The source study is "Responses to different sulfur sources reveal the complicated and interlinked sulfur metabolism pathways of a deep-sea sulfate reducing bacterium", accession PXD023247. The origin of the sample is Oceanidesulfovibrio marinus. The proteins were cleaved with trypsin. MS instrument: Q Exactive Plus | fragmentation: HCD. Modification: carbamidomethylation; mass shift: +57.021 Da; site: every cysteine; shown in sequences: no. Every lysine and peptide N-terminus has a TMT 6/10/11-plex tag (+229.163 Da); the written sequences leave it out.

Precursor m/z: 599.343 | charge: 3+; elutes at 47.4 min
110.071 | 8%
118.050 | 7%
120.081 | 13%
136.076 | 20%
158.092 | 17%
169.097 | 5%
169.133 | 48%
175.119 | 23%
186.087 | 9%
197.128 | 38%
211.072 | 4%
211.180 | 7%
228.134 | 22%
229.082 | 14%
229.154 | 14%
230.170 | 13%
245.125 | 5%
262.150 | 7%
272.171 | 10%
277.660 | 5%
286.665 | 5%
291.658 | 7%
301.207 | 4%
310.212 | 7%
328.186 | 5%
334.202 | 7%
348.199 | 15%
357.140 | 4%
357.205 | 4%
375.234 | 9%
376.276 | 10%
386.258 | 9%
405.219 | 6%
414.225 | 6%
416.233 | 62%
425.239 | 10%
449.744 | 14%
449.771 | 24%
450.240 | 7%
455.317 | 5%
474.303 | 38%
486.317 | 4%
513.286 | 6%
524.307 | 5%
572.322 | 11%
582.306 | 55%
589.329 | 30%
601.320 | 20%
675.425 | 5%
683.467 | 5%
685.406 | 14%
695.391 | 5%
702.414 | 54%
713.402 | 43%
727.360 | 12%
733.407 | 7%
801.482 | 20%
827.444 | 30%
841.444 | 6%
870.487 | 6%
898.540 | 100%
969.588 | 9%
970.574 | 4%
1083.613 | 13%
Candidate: ADPSINAPVLDVISR (secure)
PTMs: only the fixed ones
Intensity explained: 71%
Protein match: SH3 domain-containing protein (E8L03_16410, A0ABX6NK61)
Observed mass: 1795.007 Da
What each peak is: [(158.09, "y1-NH3"), (169.10, "internal AP"), (169.13, "internal PV-CO"), (175.12, "y1"), (186.09, "internal NA"), (197.13, "internal PV"), (228.13, "internal IN"), (230.17, "tag ion"), (245.13, "y2-NH3"), (262.15, "y2"), (301.21, "b1"), (310.21, "internal PVL"), (328.19, "internal VLD"), (375.23, "y3"), (416.23, "b2"), (425.24, "internal PVLD"), (449.77, "y8^2+"), (474.30, "y4"), (513.29, "b3"), (524.31, "internal PVLDV"), (582.31, "b4-H2O"), (589.33, "y5"), (685.41, "a5"), (695.39, "b5-H2O"), (702.41, "y6"), (713.40, "b5"), (801.48, "y7"), (827.44, "b6"), (898.54, "y8"), (1083.61, "y10")]